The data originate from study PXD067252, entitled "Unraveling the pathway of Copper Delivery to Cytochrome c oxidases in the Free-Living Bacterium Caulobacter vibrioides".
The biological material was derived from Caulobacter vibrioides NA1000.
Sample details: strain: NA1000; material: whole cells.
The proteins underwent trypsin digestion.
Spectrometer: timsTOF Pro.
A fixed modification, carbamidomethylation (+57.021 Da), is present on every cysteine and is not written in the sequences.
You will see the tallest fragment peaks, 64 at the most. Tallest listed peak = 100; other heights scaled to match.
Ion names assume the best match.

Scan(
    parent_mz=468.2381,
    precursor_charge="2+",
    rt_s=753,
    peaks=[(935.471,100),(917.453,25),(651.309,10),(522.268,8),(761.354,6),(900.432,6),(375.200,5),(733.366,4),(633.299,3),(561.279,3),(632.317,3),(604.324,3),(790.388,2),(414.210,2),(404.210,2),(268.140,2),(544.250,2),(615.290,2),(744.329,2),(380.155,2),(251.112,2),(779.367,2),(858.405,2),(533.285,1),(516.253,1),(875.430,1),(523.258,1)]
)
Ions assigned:
268.140,b2-NH3
375.200,y3
404.210,y6++
414.210,b3
522.268,y4
533.285,a4
544.250,b4-NH3
561.279,b4
604.324,a5
615.290,b5-NH3
632.317,b5
633.299,y5-H2O
651.309,y5
733.366,a6
744.329,b6-NH3
761.354,b6
790.388,y6-NH3
935.471,precursor
Ranking:
* QREFAER	secure
PTMs: none | Elemental formula: C39H62N14O13 | Error: -0.5 ppm | Share of listed intensity explained: 80% | Cleavages seen: 6 of 6 | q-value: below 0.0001 | Measured neutral mass: 934.462 Da